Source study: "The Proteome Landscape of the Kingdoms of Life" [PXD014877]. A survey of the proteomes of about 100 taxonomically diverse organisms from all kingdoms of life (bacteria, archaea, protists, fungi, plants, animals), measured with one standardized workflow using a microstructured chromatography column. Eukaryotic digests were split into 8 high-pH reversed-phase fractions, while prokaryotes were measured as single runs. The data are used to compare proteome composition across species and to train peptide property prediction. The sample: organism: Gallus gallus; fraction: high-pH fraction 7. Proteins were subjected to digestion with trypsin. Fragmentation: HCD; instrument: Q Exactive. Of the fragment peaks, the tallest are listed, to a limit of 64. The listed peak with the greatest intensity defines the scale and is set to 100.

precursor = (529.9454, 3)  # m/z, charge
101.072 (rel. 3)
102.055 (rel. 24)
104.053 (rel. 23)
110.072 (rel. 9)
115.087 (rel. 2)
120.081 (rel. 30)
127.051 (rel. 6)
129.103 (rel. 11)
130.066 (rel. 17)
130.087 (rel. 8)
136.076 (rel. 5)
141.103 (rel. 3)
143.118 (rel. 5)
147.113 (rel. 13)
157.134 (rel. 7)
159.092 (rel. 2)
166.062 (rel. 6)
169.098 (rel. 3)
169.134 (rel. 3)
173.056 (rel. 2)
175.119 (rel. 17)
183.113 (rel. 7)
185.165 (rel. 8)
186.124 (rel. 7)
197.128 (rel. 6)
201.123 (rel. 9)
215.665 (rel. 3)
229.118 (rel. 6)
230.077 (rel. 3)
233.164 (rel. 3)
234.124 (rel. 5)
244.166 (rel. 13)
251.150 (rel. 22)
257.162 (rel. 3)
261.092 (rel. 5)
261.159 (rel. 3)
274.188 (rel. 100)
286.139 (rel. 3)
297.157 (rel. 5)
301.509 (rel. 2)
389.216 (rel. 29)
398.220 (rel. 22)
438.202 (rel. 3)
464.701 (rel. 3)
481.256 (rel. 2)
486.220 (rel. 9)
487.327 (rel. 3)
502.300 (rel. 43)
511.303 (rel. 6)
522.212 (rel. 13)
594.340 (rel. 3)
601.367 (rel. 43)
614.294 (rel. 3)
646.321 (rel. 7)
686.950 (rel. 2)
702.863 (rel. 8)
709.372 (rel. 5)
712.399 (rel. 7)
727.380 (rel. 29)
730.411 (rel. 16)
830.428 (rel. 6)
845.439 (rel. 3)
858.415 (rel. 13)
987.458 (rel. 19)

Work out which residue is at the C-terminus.
R = arginine.

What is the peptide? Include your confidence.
{"IHFLTDMEVLDVR": "secure, 99%"}

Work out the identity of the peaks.
175.119  y1+
274.188  y2+
389.216  y3+
502.300  y4+
601.367  y5+
730.411  y6+
251.150  b2+
398.220  b3+
511.303  b4+
727.380  b6+
858.415  b7+
987.458  b8+
257.162  y2-NH3+
712.399  y6-H2O+
594.340  b5-H2O+
709.372  b6-H2O+
830.428  a7+
201.123  internal EV-CO
229.118  internal EV
233.164  internal FL-CO
261.092  internal ME
261.159  internal FL
102.055  E immonium
104.053  M immonium
110.072  H immonium
120.081  F immonium

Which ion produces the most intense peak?
m/z 274.188 is y2+: the last 2 residues (VR), charge 1+.